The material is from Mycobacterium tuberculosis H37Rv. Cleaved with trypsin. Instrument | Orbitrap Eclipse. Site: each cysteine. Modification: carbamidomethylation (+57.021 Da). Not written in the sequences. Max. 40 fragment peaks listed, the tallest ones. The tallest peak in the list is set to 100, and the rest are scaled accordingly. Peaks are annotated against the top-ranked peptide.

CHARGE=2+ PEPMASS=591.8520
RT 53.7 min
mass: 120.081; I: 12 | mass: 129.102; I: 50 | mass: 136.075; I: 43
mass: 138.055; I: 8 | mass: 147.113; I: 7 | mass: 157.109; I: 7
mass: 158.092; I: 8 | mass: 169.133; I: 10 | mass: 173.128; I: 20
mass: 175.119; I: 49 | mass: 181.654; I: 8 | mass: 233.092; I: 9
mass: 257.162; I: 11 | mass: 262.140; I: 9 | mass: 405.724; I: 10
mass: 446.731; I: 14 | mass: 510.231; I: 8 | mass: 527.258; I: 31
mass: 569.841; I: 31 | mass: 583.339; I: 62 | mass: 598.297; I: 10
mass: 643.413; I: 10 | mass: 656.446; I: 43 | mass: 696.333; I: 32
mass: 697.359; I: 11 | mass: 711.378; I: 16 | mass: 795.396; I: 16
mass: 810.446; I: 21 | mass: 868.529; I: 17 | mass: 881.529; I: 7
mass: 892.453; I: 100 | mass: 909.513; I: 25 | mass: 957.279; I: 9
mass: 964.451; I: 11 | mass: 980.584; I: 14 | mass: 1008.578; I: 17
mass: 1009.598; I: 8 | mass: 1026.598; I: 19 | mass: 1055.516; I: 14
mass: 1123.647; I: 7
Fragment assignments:
ion	m/z
y1 +R	175.119
y6	656.446
y8 +PD	868.529
y10 +GT	1026.598
b5	527.258
b6 +A	598.297
b7 +I	711.378
b8 +V	810.446
b8^2	405.724
b9 +V	909.513
b10 +V	1008.578
y1-H2O	157.109
y1-NH3	158.092
y2-NH3	257.162
b5-NH3	510.231
a10	980.584
precursor-NH3^2	583.339
Peptide call: RGTPDAIVVVR
Confidence: 0.99
Also possible: none in contention
PTMs: none
Mass error: +1.2 ppm
Share of listed intensity explained: 45%
Bonds covered: 8 of 10
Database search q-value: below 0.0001
Species: Mycobacterium tuberculosis
Measured neutral mass: 1181.689 Da